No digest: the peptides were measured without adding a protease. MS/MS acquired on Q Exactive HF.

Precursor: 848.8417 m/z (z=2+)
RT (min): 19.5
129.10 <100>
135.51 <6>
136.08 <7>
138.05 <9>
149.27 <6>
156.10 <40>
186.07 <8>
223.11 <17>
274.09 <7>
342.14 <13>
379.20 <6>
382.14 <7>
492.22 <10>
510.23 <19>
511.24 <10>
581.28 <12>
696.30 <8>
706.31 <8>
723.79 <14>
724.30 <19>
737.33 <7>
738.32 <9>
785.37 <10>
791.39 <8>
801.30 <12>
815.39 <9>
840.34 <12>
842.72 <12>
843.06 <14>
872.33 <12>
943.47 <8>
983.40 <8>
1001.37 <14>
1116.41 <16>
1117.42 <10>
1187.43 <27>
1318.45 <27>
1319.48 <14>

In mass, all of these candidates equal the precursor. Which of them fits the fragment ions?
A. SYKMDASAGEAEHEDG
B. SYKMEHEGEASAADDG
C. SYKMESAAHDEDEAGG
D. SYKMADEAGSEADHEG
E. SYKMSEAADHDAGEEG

SYKMADEAGSEADHEG, candidate D. Matches (b and y ions) = 6 for A, 5 for B, 4 for C, 11 for D and 5 for E.

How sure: confident, 99%
Peak assignments: 1187.43 -> y12 | 510.23 -> b4 | 724.30 -> y14²⁺+i | 223.11 -> a2 | 1116.41 -> y11 | 1001.37 -> y10 | 723.79 -> y14²⁺ | 342.14 -> y3 | 872.33 -> y9 | 801.30 -> y8 | 581.28 -> b5 | 840.34 -> parent-NH3²⁺ | 492.22 -> b4-H2O | 696.30 -> b6 | 136.08 -> imm Y | 379.20 -> b3